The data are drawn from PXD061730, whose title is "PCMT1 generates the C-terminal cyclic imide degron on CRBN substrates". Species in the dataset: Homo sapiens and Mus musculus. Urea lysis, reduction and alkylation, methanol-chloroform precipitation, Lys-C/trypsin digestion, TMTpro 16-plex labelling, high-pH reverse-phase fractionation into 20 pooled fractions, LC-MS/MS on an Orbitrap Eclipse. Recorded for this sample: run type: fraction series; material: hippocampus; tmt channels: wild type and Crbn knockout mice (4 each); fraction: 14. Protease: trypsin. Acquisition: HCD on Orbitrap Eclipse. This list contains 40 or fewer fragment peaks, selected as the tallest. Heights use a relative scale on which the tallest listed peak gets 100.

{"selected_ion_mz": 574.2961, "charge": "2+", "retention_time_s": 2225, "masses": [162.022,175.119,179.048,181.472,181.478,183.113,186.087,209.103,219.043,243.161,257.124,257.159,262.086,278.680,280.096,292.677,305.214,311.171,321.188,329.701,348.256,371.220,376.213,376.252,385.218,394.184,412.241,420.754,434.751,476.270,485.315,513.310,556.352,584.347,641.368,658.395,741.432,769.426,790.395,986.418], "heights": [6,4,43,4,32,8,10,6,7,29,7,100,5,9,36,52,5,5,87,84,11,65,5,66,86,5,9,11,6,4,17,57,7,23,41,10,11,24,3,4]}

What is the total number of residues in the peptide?
8 residues long.

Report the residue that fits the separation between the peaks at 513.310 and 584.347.
Difference 71.037, in line with alanine (A) (residue mass 71.037).

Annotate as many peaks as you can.
179.05 (y1 +C[+57.0215]) | 280.10 (y2 +T) | 376.25 (b1 +[+304.2071]-A) | 513.31 (b2 +H) | 584.35 (b3 +A) | 641.37 (b4 +G) | 321.19 (b4^2+) | 769.43 (b5 +Q) | 385.22 (b5^2+) | 434.75 (b6^2+ +V) | 262.09 (y2-H2O) | 376.21 (b5-H2O^2+) | 476.27 (b7-H2O^2+) | 348.26 (a1) | 485.32 (a2) | 556.35 (a3) | 741.43 (a5) | 186.09 (GQ internal) | 209.10 (HA internal) | 257.12 (AGQ internal) | 394.18 (HAGQ internal) | 305.21 (intact tag)

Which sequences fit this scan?
[+304.2071]-AHAGQVTC[+57.0215]
Estimated probability: 0.99

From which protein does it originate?
Methylosome protein WDR77 (Wdr77, Q99J09, Mus musculus), residues 165 to 172.

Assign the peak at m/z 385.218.
Ion: b5^2+. m/z: 385.218. Corresponds to the first 5 residues (AHAGQ), charge 2+.